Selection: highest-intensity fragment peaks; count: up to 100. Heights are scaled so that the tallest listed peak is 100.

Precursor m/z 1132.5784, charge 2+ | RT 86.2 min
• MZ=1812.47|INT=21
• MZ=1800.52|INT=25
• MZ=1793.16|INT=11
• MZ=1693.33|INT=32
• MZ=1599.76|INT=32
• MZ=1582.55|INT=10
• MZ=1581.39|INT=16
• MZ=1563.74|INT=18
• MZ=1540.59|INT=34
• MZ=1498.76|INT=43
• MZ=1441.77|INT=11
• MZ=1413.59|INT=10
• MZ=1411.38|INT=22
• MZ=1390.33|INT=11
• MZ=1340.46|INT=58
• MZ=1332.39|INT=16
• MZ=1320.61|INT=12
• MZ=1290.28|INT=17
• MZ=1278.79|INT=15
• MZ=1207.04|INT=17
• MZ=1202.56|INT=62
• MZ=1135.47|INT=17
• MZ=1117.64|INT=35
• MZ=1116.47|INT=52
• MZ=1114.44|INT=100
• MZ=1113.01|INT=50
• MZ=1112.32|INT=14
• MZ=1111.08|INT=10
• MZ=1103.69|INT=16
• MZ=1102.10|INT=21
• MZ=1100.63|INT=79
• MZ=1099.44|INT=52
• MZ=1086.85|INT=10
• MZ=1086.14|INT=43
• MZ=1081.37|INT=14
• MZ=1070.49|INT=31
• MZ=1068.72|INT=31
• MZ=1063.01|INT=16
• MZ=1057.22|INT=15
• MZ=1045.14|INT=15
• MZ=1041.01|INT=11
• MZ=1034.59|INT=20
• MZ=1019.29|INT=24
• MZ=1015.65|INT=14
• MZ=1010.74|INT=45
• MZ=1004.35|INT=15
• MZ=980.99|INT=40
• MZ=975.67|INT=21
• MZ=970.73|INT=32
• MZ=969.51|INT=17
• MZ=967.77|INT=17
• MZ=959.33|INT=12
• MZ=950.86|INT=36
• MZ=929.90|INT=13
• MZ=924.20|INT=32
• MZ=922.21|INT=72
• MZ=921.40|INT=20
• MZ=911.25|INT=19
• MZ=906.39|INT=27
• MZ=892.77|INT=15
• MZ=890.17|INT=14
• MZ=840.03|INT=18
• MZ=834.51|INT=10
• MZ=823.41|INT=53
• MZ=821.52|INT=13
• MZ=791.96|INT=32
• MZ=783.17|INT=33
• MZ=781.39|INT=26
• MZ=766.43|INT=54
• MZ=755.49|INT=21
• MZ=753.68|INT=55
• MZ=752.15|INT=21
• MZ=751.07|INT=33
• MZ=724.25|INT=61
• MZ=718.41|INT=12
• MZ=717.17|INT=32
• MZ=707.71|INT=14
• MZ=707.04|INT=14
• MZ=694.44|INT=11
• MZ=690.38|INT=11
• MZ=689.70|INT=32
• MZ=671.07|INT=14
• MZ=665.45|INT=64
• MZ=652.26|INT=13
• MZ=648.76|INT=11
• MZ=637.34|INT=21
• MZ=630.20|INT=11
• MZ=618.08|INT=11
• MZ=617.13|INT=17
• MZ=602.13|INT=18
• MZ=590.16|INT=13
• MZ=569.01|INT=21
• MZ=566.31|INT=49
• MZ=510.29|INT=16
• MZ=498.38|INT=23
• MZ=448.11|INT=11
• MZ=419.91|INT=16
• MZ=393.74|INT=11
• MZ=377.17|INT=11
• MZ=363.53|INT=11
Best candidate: [TMTpro]-FNVTGTPEQYVPYSTTR, probability 99%
Formula: C96[13C]7H155N23[15N]2O32 | Calculated monoisotopic mass: 2263.1446 Da | Mass error: -1.0 ppm | Matched intensity: 26% | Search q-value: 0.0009 | Protein: NADH dehydrogenase [ubiquinone] 1 alpha subcomplex subunit 12 (NDUFA12, Q9UI09) | Precursor neutral mass: 2263.142 Da
Peak annotations:
ion	m/z
y3	377.17
y6	724.25
y9	1114.44
y11	1340.46
y11²⁺	671.07
y13	1498.76
y14	1599.76
b2	566.31
b3	665.45
b4	766.43
b9	1278.79
b11	1540.59
y8-NH3	969.51
b6-H2O	906.39
a3	637.34
y7 or b5	823.41
b10 or y12	1441.77

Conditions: Sample organism: Homo sapiens. Sample details: strain: THP-1; material: cells, anti-FLAG immunoprecipitate; treatment: anti-FLAG pull-down; mixed bait: parental, FLAG-KANSL2, FLAG-KANSL3, FLAG-KAT8. For digestion, trypsin was used. Recorded with CID fragmentation (instrument: Orbitrap Fusion Lumos). Fragment m/z values are accurate only to about 0.5.